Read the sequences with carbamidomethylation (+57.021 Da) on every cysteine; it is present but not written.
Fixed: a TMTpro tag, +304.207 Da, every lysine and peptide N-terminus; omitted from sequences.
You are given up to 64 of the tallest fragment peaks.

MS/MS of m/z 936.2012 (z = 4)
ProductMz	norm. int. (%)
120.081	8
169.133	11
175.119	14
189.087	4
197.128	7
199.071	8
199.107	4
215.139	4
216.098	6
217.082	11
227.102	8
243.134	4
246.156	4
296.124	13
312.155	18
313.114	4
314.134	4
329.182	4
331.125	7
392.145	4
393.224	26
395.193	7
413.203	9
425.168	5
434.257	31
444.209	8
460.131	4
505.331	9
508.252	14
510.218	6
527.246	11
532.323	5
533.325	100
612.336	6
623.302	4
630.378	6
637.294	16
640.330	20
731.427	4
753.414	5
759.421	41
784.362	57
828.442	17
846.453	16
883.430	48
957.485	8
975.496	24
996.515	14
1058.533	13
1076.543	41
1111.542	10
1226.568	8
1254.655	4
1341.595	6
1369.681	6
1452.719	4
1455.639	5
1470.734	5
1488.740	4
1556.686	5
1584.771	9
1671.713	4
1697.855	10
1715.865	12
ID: EVPESETPVDTNLIELDTNDDDIVFEDFAR
Confidence: 99%
Lower-ranked matches: none close
Mods: only the fixed ones; Formula: C156[13C]7H250N36[15N]2O62; Precursor mass error: +0.1 ppm; Protein: Beta-arrestin-1 (Arrb1, P29066); Position in protein: 364-393; Observed mass: 3740.776 Da
What each peak is:
F immonium	120.08
VP-CO internal	169.13
y1	175.12
ES-CO internal	189.09
VP internal	197.13
ES-H2O internal	199.07
TP internal	199.11
IE-CO internal	215.14
TN internal	216.10
ES internal	217.08
PE internal	227.10
IE internal	243.13
y2	246.16
PES-H2O internal	296.12
PVD internal	312.16
DTN-H2O internal	313.11
PES internal	314.13
TNL internal	329.18
DTN internal	331.13
FED internal	392.15
y3	393.22
VPES internal	413.20
b1	434.26
DTNL internal	444.21
NDDD internal	460.13
a2	505.33
y4	508.25
PVDTN internal	527.25
b2	533.33
b3	630.38
y5	637.29
PVDTNL internal	640.33
a4	731.43
b4	759.42
y6	784.36
b5-H2O	828.44
b5	846.45
y7	883.43
b6-H2O	957.49
b6	975.50
y8	996.52
b7-H2O	1058.53
b7	1076.54
y9	1111.54
y10	1226.57
b9-H2O	1254.66
y11	1341.60
b10-H2O	1369.68
y12	1455.64
b11-H2O	1470.73
b11	1488.74
y13	1556.69
b12-H2O	1584.77
y14	1671.71
b13-H2O	1697.86
b13	1715.87

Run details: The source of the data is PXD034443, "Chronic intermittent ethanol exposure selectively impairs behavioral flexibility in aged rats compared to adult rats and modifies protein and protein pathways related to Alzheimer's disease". Organism(s): Rattus norvegicus. Sample conditions: material: hippocampus; time: aged (70 weeks old at start); tmt mix: ethanol gavage and water gavage rats; fraction: 3. The digest was prepared with trypsin. Source instrument: Q Exactive HF.